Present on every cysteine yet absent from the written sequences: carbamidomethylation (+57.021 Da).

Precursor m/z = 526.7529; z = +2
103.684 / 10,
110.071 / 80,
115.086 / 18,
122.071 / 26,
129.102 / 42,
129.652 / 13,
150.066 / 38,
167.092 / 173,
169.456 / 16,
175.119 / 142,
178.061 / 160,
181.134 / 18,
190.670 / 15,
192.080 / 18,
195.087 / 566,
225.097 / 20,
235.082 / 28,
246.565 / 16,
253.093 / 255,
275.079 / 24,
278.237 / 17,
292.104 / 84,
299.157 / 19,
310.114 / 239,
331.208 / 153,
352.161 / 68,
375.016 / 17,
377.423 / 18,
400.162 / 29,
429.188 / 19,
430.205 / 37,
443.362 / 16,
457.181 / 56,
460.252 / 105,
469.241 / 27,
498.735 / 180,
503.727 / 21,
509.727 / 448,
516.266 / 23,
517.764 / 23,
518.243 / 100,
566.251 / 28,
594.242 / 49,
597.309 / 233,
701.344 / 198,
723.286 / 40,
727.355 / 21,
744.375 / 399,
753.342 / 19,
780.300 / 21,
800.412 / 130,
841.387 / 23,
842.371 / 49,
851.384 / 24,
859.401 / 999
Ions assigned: 175.119 = y1, 516.266 = y4, 701.344 = y6, 800.412 = y7, 469.241 = y8^2+, 253.093 = b2, 352.161 = b3, 235.082 = b2-H2O, 225.097 = a2, 518.243 = parent-NH3^2+, 110.071 = immonium H
Candidate sequences:
1. DHVGQGFHR: 99%
Elemental formula: C45H65N17O13 | Monoisotopic mass: 1051.4948 Da | Error: -3.3 ppm | Matched intensity: 19% | Species: Homo sapiens | Order not shown by the fragments: G4-Q5, G6-H8

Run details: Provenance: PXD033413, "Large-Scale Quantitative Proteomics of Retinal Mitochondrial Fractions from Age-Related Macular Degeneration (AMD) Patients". The sample derives from Homo sapiens. Experimental condition: material: retinal pigment epithelium, organelle-enriched fraction; clinical group: no AMD (Minnesota Grading System stage 1). For digestion, trypsin was used. Recorded on Orbitrap Fusion Lumos.